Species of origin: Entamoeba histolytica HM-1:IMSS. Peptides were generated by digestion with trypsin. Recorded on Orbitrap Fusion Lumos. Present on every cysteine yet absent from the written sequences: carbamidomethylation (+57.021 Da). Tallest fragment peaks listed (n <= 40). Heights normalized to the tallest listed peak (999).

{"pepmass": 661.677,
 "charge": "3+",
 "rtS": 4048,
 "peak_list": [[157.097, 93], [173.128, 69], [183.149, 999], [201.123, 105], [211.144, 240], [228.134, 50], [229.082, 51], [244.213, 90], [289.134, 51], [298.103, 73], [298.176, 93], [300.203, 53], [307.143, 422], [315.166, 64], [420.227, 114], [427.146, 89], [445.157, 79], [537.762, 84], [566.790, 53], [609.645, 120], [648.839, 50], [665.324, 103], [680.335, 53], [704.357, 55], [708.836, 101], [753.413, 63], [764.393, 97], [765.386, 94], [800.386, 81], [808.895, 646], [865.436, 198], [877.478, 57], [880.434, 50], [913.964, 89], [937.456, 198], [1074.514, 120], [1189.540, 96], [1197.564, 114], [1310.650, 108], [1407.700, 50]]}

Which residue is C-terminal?
Lysine, symbol K.

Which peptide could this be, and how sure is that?
GVPISLNLDHGANFQICK
Assignment confidence: 99%
Not ruled out: nothing close

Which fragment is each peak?
* 157.097 = b2
* 173.128 = internal IS-CO
* 183.149 = internal PI-CO
* 201.123 = internal IS
* 211.144 = internal PI
* 228.134 = internal LN
* 289.134 = y2-H2O
* 298.176 = internal PIS
* 307.143 = y2
* 315.166 = internal SLN
* 420.227 = y3
* 537.762 = y9++
* 609.645 = y16+++
* 708.836 = y12++
* 765.386 = y13++
* 800.386 = y14-NH3++
* 808.895 = y14++
* 865.436 = y15++
* 880.434 = y7
* 913.964 = y16++
* 937.456 = y8
* 1074.514 = y9
* 1189.540 = y10